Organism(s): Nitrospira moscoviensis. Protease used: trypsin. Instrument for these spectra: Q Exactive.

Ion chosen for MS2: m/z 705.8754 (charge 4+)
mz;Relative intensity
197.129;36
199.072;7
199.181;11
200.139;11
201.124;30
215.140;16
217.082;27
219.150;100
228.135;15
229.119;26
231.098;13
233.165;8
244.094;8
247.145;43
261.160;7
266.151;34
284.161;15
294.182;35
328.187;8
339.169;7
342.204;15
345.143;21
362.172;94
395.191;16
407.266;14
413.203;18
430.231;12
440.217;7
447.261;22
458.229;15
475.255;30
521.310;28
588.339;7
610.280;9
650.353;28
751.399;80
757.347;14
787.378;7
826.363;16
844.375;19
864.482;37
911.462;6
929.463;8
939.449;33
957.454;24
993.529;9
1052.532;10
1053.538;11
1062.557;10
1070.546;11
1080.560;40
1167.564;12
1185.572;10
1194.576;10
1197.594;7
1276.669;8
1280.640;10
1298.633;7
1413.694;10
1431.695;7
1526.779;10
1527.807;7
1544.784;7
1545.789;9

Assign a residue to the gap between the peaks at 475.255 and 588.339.
Between the peaks lies a gap of 113.084, matching leucine or isoleucine (L/I), for which the residue mass is 113.084.

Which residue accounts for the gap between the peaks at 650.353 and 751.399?
The interval measures 101.046 and matches threonine (T), residue mass 101.048.

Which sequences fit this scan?
FVDLIGTWQHFSIPVSELTENLFK
Certainty: 0.99

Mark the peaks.
219.150	a2
362.172	b3
751.399	y6
247.145	b2
1080.560	y9
864.482	y7
197.129	int. PV
294.182	y2
266.151	int. PVS-18
475.255	b4
201.124	int. SI
650.353	y5
521.310	y4
217.082	int. SE
229.119	int. DL
447.261	a4
345.143	int. TEN
413.203	int. PVSE
215.140	int. LT
284.161	int. PVS
342.204	int. DLI
228.135	int. NL
458.229	int. LTEN
407.266	y3
231.098	int. TE
200.139	int. NL-28
1526.779	b13-18
1413.694	b12-18
1062.557	y9-18
1545.789	b13 M+1
993.529	y8
244.094	int. EN
1276.669	y11
328.187	int. VDL
261.160	y4^2
1431.695	b12
199.072	int. SE-18
1544.784	b13
1197.594	b10
588.339	b5